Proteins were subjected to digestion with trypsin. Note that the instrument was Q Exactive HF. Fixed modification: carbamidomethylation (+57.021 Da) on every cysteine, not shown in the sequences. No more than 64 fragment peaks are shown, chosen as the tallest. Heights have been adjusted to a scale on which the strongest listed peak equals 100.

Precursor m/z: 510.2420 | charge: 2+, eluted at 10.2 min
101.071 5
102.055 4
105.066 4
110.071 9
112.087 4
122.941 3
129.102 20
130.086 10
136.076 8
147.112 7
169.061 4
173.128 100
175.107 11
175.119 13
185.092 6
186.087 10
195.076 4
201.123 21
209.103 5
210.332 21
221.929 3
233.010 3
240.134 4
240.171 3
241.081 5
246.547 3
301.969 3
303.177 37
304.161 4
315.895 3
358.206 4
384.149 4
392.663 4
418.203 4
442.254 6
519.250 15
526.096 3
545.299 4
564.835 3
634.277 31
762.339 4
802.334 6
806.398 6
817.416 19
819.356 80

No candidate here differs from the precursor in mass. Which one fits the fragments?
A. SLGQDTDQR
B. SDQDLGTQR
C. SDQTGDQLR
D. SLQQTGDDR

Answer: A

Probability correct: 99%
Peak identities:
m/z 175.119: y1 +R
m/z 303.177: y2 +Q
m/z 418.203: y3 +D
m/z 519.250: y4 +T
m/z 634.277: y5 +D
m/z 762.339: y6 +Q
m/z 819.356: y7 +G
m/z 201.123: b2 +SL
m/z 802.334: y7-NH3
m/z 240.134: b3-H2O
m/z 173.128: a2
m/z 186.087: GQ internal
m/z 101.071: immonium Q
m/z 112.087: immonium R-NH3